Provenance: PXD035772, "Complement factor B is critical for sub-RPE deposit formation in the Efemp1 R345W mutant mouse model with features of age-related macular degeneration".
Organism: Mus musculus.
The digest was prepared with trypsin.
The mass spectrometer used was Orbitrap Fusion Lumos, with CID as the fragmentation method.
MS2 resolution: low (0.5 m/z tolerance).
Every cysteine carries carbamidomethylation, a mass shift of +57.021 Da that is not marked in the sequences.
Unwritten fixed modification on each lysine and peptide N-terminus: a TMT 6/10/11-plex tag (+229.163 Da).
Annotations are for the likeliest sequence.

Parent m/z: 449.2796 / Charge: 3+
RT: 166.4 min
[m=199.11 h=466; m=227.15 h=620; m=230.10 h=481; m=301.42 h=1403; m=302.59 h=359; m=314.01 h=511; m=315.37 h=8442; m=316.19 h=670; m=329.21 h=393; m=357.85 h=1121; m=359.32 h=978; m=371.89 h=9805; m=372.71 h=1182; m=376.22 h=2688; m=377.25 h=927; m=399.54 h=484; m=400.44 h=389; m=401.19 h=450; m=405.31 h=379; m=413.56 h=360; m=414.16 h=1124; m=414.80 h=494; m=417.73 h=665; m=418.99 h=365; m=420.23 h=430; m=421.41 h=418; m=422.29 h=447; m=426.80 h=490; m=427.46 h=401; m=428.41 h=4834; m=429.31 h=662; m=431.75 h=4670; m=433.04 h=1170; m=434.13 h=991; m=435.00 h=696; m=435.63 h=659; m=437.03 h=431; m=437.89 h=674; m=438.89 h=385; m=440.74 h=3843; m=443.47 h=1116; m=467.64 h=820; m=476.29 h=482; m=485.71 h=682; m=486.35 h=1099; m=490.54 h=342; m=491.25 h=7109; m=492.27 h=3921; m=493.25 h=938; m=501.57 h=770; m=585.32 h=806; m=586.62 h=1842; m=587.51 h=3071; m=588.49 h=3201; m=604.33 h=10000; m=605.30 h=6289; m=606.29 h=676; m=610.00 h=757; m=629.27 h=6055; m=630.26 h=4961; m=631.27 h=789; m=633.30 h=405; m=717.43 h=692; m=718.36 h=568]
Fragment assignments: y(1) +K (376.22), y(2) +D (491.25), y(3) +L (604.33), y(4) +L (717.43), y(4)²⁺ (359.32), b(3) +DRQ (629.27), b(3)²⁺ (315.37), b(4)²⁺ +L (371.89), b(5)²⁺ +L (428.41), prec-H2O³⁺ (443.47), y(1) 13C (377.25)
Proposed sequence: DRQLLDK
Reliability: 0.80
Alternative assignments: none close